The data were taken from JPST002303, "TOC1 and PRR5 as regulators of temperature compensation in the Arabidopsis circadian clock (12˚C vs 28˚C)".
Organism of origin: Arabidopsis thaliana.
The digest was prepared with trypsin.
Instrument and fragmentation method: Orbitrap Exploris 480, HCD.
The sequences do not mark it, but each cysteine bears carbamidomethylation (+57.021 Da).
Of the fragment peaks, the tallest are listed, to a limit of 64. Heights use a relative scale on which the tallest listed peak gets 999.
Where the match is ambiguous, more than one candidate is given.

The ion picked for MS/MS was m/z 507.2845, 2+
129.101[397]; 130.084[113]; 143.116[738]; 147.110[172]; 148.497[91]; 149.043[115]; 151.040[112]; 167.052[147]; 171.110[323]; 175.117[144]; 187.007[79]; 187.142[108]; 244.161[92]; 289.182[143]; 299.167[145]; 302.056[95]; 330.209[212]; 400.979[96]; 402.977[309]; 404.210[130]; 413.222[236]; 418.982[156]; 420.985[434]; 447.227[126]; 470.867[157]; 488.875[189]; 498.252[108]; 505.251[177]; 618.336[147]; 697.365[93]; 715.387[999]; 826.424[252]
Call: AVQPLTDAAK
Probability correct: 0.99
Modified residues: none | Monoisotopic mass: 1012.5553 Da | Error: -0.9 ppm | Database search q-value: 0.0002 | Neutral mass: 1012.554 Da
Ions assigned:
147.110  y1+
289.182  y3+
404.210  y4+
505.251  y5+
618.336  y6+
715.387  y7+
171.110  b2+
299.167  b3+
129.101  y1-H2O+
130.084  y1-NH3+
826.424  y8-NH3+
413.222  y8-H2O++
143.116  a2+
498.252  internal PLTDA